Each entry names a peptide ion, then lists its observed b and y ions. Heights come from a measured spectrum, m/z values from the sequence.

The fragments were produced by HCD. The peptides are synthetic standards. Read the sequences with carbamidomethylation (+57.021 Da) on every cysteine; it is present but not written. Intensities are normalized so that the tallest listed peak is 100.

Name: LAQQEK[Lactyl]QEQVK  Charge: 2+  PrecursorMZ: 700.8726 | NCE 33
147.1128;45[y(1)] 185.1284;41[b(2)] 246.1812;34[y(2)] 313.1870;29[b(3)] 374.2398;27[y(3)]
416.2322;5[y(6)²⁺] 441.2456;8[b(4)] 480.7535;1[y(7)²⁺] 503.2824;48[y(4)] 544.7828;3[y(8)²⁺]
570.2882;5[b(5)] 608.8120;8[y(9)²⁺] 631.3409;60[y(5)] 644.3306;3[y(10)²⁺] 770.4043;6[b(6)]
831.4570;82[y(6)] 898.4629;3[b(7)] 960.4996;100[y(7)] 1027.5055;4[b(8)] 1088.5582;90[y(8)]
1155.5641;2[b(9)] 1216.6168;20[y(9)] 1287.6539;16[y(10)]

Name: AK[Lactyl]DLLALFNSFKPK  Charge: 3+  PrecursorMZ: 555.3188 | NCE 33
147.1128;13[y(1)] 244.1656;72[y(2)] 272.1605;43[b(2)] 360.7056;10[y(6)²⁺] 372.2605;26[y(3)]
387.1874;68[b(3)] 434.2398;18[y(7)²⁺] 490.7818;7[y(8)²⁺] 500.2715;45[b(4)] 519.3289;20[y(4)]
582.8424;8[y(10)²⁺] 606.3610;48[y(5)] 613.3555;32[b(5)] 639.3845;12[y(11)²⁺] 684.3926;66[b(6)]
696.8979;18[y(12)²⁺] 720.4039;100[y(6)] 797.4767;13[b(7)] 867.4723;82[y(7)] 980.5564;32[y(8)]
1051.5935;43[y(9)] 1164.6776;9[y(10)]

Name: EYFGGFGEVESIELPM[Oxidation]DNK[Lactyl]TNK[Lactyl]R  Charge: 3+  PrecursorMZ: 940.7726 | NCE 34
175.1190;52[y(1)] 293.1132;20[b(2)] 375.2350;11[y(2)] 440.1816;6[b(3)] 489.2780;14[y(3)]
590.3256;45[y(4)] 632.3035;100[y(9)²⁺] 688.8456;12[y(10)²⁺] 701.2930;8[b(6)] 790.4418;16[y(5)]
887.3570;10[b(8)] 904.4847;43[y(6)] 1019.5116;47[y(7)] 1115.4680;6[b(10)] 1166.5470;14[y(8)]
1202.5000;12[b(11)] 1263.5997;94[y(9)] 1264.6023;65[y(21)²⁺] 1376.6838;14[y(10)] 1505.7264;8[y(11)]

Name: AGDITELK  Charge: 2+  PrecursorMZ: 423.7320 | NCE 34
129.0659;67[b(2)] 147.1128;77[y(1)] 244.0928;57[b(3)] 260.1969;90[y(2)] 302.1892;2[y(5)²⁺]
388.2134;2[y(7)²⁺] 389.2395;22[y(3)] 490.2871;100[y(4)] 587.2672;3[b(6)] 603.3712;44[y(5)]
718.3981;42[y(6)] 775.4196;62[y(7)]